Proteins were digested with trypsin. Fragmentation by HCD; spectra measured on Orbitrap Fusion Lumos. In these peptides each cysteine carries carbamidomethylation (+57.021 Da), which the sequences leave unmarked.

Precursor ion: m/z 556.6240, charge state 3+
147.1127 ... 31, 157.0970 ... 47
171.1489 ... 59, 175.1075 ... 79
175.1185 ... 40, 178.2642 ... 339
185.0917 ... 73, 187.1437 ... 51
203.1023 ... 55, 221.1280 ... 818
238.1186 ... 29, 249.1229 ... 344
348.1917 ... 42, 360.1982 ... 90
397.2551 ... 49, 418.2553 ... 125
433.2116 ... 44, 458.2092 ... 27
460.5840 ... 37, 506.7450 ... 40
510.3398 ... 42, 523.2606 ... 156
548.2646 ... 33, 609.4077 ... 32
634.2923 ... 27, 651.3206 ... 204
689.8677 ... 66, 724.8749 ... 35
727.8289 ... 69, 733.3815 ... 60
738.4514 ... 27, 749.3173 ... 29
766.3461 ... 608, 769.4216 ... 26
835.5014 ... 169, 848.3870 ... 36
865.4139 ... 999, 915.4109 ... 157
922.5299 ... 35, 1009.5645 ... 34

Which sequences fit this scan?
TTSPANSSSPEVIHLK [99%]

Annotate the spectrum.
147.1127  y1
397.2551  y3
510.3398  y4
609.4077  y5
738.4514  y6
835.5014  y7
418.2553  y7(2+)
922.5299  y8
1009.5645  y9
689.8677  y13(2+)
733.3815  y14(2+)
203.1023  b2
724.8749  y14-NH3(2+)
185.0917  b2-H2O
175.1075  a2
Likely also present: TFVDQYGQR, 2+, precursor 557.27. Ions: y1 175.1185, b2 249.1229, b3 348.1917, y3 360.1982, y4 523.2606, y5 651.3206, y6 766.3461, y7 865.4139